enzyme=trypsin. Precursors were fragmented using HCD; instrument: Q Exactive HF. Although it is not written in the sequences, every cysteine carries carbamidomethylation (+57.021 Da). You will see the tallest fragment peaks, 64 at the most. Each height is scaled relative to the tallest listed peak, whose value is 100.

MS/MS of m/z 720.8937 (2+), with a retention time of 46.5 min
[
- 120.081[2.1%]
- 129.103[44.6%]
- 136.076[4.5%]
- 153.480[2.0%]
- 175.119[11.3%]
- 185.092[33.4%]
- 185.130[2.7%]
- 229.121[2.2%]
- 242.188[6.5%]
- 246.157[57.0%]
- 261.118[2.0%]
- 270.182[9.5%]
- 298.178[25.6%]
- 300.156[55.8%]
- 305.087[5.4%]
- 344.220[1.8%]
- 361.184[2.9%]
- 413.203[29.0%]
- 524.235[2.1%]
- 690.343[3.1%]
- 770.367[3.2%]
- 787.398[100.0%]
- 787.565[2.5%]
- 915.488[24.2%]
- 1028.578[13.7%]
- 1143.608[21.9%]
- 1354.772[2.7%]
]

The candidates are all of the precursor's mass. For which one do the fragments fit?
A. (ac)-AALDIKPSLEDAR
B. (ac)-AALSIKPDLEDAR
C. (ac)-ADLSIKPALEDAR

(ac)-AALDIKPSLEDAR, option A. Compare the matched b and y ions: 11 for A, 6 for B and 3 for C.

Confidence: very high
Fragment matches: 175.119 is y1; 185.092 is b2; 185.130 is int AL; 229.121 is int LD; 242.188 is int IK; 246.157 is y2; 270.182 is a3; 298.178 is b3; 300.156 is int ALD; 361.184 is y3; 413.203 is b4; 690.343 is y6; 770.367 is y7-NH3; 787.398 is y7; 915.488 is y8; 1028.578 is y9; 1143.608 is y10